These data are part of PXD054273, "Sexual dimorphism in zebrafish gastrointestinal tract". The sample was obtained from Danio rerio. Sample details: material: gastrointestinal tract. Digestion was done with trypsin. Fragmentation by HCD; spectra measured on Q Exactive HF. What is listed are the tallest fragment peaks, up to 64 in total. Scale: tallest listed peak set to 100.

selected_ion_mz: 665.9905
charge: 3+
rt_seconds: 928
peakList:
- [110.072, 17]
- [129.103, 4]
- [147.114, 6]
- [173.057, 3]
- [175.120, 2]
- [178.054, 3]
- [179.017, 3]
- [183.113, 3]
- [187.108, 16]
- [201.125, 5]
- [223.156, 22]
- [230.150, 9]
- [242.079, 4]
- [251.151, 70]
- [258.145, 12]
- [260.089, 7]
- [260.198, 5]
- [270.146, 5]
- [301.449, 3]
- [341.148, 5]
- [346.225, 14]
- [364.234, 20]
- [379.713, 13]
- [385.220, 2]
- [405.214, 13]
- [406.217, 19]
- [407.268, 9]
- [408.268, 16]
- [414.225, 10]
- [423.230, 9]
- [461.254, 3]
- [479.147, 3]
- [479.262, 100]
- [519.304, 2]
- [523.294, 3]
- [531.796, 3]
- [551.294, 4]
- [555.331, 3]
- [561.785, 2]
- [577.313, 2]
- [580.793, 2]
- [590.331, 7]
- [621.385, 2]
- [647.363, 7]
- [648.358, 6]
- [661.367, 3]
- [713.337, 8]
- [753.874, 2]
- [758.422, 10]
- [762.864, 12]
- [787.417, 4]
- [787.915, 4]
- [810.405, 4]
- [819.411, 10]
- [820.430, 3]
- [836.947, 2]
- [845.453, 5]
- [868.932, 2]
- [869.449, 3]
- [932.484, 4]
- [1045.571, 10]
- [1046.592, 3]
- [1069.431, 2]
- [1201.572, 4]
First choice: DGSVLVSHGGAEM(ox)GQGLHTK
How sure: fairly high, 90%
Modified residues: oxidation on M13 | Molecular formula: C82H134N26O30S | Precursor error: +0.8 ppm | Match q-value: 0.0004 | Protein's organism: Danio rerio | Precursor neutral mass: 1994.950 Da | Residues the ladder does not order: D1-G2, S7-H8, G9-Q15, G16-L17, H18-T19
Identified fragments:
- 110.072: H immonium
- 129.103: y1-H2O+
- 147.114: y1+
- 173.057: b2+
- 230.150: y2-H2O+
- 242.079: b3-H2O+
- 260.089: b3+
- 341.148: b4-H2O+
- 385.220: y3+
- 555.331: y5+
- 713.337: y14++
- 753.874: y15-H2O++
- 762.864: y15++
- 787.417: y16-CH4SO++
- 787.915: y16-CH4SO++ isotope
- 810.405: y16-H2O++
- 819.411: y16++
- 1201.572: y12+